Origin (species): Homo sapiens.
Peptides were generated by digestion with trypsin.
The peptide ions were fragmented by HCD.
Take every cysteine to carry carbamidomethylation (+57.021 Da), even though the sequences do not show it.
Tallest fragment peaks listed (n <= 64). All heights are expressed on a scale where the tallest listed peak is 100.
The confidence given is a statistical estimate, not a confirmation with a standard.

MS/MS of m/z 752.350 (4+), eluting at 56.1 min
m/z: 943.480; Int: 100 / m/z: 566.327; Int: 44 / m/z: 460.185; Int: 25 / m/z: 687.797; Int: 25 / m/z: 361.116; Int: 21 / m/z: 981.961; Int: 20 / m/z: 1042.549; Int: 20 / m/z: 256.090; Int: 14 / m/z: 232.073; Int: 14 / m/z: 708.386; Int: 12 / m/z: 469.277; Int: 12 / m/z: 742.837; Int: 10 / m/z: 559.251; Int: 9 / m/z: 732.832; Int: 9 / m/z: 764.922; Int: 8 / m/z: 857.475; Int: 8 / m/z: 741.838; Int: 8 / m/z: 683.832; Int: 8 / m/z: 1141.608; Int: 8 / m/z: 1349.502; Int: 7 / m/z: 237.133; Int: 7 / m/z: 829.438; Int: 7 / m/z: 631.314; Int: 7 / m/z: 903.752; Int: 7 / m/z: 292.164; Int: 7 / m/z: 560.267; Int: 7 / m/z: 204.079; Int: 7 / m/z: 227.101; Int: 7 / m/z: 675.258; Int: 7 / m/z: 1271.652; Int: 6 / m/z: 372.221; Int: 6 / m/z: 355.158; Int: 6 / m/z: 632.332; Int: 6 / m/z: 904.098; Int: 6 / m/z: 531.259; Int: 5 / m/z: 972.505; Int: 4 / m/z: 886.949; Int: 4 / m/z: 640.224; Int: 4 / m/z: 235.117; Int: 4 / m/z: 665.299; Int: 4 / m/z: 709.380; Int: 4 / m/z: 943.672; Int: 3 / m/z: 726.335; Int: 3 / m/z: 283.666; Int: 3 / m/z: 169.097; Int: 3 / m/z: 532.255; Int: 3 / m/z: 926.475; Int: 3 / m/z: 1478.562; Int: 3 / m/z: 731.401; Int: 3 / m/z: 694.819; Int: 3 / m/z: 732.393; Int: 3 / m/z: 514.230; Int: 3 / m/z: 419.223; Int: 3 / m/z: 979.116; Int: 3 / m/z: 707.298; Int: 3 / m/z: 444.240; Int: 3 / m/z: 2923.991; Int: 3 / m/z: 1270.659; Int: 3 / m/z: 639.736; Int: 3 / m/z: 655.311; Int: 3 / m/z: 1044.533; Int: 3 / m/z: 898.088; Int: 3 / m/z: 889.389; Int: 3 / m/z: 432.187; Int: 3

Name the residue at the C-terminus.
K (lysine).

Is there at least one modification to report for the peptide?
Yes. The peptide carries the following: deamidation on N19.

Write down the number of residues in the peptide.
Peptide length = 26 residues.

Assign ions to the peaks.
[(372.221, "y3"), (469.277, "y4"), (566.327, "y5"), (283.666, "y5++"), (857.475, "y7"), (972.505, "y8"), (708.386, "y12++"), (764.922, "y13++"), (829.438, "y14++"), (886.949, "y15++"), (903.752, "y23+++"), (979.116, "y25+++"), (169.097, "b2"), (532.255, "b5"), (631.314, "b6"), (889.389, "b8"), (1349.502, "b12"), (675.258, "b12++"), (1478.562, "b13"), (292.164, "PPP internal"), (444.240, "LDSK internal"), (707.298, "PHVEED internal")]

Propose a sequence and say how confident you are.
APEPHVEEDDDDELDSKLN(+0.98)YKPPPQK
Match confidence: firm, 99%

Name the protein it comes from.
Rho GDP-dissociation inhibitor 2 (ARHGDIB, P52566), residues 5 to 30.

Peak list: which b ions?
b2, b5, b6, b8, b12 and b13.